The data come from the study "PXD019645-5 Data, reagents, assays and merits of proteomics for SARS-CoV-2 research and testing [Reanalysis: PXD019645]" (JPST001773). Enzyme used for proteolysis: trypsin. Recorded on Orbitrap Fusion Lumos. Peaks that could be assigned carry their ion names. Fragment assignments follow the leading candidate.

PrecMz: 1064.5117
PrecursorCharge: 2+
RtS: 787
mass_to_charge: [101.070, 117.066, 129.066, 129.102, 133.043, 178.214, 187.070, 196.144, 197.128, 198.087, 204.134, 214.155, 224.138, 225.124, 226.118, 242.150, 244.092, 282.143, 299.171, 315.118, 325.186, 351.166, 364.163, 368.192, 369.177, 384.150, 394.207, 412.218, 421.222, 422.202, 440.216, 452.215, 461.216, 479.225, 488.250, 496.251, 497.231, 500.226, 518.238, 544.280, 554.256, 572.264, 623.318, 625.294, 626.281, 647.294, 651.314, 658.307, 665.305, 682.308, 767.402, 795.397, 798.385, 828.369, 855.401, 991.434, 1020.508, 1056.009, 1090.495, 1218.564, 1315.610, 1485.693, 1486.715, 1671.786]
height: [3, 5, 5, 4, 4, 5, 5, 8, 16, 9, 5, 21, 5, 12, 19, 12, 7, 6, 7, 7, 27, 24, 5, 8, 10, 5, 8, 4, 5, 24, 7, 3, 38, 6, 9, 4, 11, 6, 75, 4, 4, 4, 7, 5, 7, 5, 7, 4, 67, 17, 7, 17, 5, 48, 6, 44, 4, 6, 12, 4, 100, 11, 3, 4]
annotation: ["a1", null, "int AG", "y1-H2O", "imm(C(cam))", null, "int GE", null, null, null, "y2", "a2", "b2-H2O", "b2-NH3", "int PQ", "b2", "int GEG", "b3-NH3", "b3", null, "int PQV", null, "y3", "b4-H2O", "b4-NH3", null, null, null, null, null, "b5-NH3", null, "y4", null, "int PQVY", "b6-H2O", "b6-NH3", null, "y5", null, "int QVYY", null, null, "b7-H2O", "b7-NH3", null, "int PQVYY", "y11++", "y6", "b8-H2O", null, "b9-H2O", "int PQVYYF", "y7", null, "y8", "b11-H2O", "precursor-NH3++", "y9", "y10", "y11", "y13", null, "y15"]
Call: QLGSAGEGLPQVYYFGPC[Carbamidomethyl]GK (very strong, 99%)
Elemental formula: C96H142N24O29S | Precursor mass error: -0.3 ppm | Bonds covered: 14 of 19 | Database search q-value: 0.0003 | Observed mass: 2127.009 Da | Order not fixed by the main ion series: Q1-L2, S4-A5, G6-E7, G8-L9, G19-K20